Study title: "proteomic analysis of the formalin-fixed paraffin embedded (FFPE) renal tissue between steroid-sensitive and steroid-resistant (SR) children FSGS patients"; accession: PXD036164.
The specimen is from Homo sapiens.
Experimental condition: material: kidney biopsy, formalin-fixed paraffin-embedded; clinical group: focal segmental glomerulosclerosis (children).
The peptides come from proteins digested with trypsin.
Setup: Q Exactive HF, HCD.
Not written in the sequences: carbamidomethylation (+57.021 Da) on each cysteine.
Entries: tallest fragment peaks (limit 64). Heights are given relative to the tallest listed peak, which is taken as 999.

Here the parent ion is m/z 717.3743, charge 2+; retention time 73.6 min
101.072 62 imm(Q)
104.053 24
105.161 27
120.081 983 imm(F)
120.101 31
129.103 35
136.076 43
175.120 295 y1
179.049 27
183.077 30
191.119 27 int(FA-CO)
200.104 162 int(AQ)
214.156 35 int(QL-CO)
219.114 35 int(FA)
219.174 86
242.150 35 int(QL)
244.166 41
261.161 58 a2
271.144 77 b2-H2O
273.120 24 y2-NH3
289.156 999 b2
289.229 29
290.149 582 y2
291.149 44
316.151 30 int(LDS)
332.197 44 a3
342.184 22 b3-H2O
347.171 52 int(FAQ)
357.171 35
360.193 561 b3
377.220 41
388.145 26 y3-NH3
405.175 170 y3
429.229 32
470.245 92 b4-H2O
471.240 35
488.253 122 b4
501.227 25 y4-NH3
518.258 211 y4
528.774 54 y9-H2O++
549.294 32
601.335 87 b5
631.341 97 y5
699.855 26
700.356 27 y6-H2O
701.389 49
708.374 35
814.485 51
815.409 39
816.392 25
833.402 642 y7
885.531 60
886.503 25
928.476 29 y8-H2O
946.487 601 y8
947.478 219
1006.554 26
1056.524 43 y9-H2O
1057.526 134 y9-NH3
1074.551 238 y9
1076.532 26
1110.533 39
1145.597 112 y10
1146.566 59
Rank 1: [Formyl]-IFAQLDSIIDDR (probable)
Mods: formylation on the N-terminus
Chemical formula: C63H100N16O22
Monoisotopic mass: 1432.7198 Da
Precursor mass error: +9.9 ppm
Bond coverage: 9 of 11
Protein: Lambda-crystallin homolog (CRYL1, Q9Y2S2)
Location: 105-116
Species: Homo sapiens
Precursor neutral mass: 1432.734 Da